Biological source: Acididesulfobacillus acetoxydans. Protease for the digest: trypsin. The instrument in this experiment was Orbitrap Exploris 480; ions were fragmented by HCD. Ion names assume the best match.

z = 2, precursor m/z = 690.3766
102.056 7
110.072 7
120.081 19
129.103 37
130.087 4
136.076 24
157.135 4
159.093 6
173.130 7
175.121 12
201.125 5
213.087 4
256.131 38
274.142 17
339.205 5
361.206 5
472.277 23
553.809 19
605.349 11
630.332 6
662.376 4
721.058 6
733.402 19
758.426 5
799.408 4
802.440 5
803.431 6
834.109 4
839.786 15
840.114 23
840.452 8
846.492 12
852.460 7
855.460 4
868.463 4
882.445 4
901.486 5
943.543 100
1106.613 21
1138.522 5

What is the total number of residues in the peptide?
12 amino acid residues.

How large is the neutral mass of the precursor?
Result 1378.739 Da; calc: (m/z − 1.00728) × 2.

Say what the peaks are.
175.121 -> y1, 605.349 -> y5, 733.402 -> y6, 846.492 -> y7, 943.543 -> y8, 472.277 -> y8 2+, 1106.613 -> y9, 553.809 -> y9 2+, 274.142 -> b3, 256.131 -> b3-H2O, 173.130 -> LS-CO internal, 201.125 -> LS internal, 339.205 -> PLQ internal, 136.076 -> immonium Y

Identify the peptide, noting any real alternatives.
SSVYPLQMLSVR
Certainty: very strong, 99%

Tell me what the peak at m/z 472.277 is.
m/z 472.277 is identified as y8 2+, representing the last 8 residues (PLQMLSVR), charge 2+.